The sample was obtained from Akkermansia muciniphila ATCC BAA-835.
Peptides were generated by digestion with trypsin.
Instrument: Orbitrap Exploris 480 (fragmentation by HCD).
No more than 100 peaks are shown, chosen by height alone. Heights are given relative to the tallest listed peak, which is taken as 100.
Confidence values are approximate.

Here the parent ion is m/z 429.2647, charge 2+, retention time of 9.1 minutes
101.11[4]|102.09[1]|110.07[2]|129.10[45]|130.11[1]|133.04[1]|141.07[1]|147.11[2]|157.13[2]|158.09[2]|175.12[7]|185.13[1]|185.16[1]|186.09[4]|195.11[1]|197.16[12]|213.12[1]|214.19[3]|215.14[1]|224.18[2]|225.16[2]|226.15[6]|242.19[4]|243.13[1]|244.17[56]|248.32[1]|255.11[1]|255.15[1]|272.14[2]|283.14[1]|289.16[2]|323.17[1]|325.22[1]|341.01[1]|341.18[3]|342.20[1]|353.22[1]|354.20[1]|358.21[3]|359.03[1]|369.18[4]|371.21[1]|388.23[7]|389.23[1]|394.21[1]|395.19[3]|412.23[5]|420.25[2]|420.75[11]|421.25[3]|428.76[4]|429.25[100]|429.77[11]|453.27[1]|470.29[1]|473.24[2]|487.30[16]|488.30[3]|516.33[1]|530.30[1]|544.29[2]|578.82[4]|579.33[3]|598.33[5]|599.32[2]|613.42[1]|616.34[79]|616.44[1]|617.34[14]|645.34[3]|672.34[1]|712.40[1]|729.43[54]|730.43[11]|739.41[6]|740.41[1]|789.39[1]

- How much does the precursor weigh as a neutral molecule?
  (m/z − 1.00728) × 2 = 856.515 Da.

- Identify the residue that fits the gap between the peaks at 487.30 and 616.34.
  A residue mass of 129.04, that of glutamate (E), matches the observed gap of 129.04.

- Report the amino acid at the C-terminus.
  Arginine (R).

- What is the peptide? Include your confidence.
  KIEVVNR
ID confidence: 99%
Lower-ranked matches: none found

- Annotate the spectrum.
  a1 at 101.11, y1-NH3 at 158.09, y1 at 175.12, a2 at 214.19, internal-IE-CO at 215.14, b2-H2O at 224.18, b2-NH3 at 225.16, b2 at 242.19, internal-IE at 243.13, y2-NH3 at 272.14, y2 at 289.16, internal-IEV at 342.20, b3-H2O at 353.22, b3-NH3 at 354.20, y3-NH3 at 371.21, y3 at 388.23, y3 M+1 at 389.23, p-NH3^2 at 420.75, p-NH3^2 M+1 at 421.25, b4-NH3 at 453.27, y4 at 487.30, y4 M+1 at 488.30, y5-H2O at 598.33, y5-NH3 at 599.32, y5 at 616.34, y5 M+1 at 617.34, y6-NH3 at 712.40, y6 at 729.43, y6 M+1 at 730.43

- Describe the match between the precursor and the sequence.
  Computed m/z 429.2638, giving +2.1 ppm error.

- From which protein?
  Large ribosomal subunit protein bL19 (rplS, B2UM93), residues 82 to 88.